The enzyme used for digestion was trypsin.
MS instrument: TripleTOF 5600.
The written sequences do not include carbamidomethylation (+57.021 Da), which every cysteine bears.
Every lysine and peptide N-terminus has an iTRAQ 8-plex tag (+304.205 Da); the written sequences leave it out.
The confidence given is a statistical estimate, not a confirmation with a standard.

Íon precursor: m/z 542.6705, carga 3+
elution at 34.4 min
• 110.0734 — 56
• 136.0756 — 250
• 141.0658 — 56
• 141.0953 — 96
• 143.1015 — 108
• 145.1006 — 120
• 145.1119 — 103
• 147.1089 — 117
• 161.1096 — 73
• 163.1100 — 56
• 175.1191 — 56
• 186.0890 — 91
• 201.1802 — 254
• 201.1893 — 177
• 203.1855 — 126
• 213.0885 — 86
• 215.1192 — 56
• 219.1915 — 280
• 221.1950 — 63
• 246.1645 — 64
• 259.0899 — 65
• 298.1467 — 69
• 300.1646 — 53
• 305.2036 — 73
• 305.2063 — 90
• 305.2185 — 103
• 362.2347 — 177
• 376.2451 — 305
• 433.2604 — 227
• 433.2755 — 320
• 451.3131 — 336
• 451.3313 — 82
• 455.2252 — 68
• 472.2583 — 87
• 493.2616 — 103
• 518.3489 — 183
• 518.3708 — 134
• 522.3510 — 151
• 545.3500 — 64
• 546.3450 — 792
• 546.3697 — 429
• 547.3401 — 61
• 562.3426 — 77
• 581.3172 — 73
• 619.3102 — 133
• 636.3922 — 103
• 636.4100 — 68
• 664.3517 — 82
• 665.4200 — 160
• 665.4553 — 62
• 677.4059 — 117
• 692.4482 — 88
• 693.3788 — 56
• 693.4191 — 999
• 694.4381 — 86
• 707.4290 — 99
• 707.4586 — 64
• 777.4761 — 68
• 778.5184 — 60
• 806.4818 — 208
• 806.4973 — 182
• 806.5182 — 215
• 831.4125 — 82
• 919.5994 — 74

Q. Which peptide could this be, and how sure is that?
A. AGLFLLANAK
Posterior probability: 99%
Lower-ranked matches: none found

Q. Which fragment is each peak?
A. 376.2451 b1, 433.2755 b2, 451.3131 y1, 518.3489 a3, 522.3510 y2, 546.3450 b3, 636.3922 y3, 665.4200 a4, 693.4191 b4, 707.4290 y4, 806.4973 b5, 919.5994 b6